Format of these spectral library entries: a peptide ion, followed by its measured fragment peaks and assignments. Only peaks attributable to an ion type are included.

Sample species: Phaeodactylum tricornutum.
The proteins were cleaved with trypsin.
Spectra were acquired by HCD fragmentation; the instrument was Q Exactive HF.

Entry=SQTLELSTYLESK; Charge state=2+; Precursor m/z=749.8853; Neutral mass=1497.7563
m/z;int;label
940.491;289;y8
827.415;379;y7
740.381;306;y6
476.268;304;y4
317.148;382;b3
299.137;449;b3-H2O
234.145;363;y2
216.098;999;b2
147.113;387;y1
136.076;578;imm. Y
130.086;283;y1-NH3
129.102;549;y1-H2O
Confidence in the match: 0.99

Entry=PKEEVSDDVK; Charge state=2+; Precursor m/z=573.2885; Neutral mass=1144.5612
m/z;int;label
1048.518;51;y9
920.421;163;y8
902.411;68;y8-H2O
900.400;57;b8
791.385;133;y7
662.336;64;y6
583.309;41;b5
563.267;95;y5
524.762;37;y9++
484.244;34;b4
476.230;39;y4
417.161;78;VSDD internal
361.207;69;y3
355.199;77;b3
318.093;120;SDD internal
259.093;59;EE internal
246.181;339;y2
231.097;35;EE-CO internal
228.172;35;y2-H2O
226.155;190;b2
187.107;35;VS internal
147.113;322;y1
130.087;204;y1-NH3
129.102;999;y1-H2O
102.055;33;imm. E
Confidence in the match: 0.99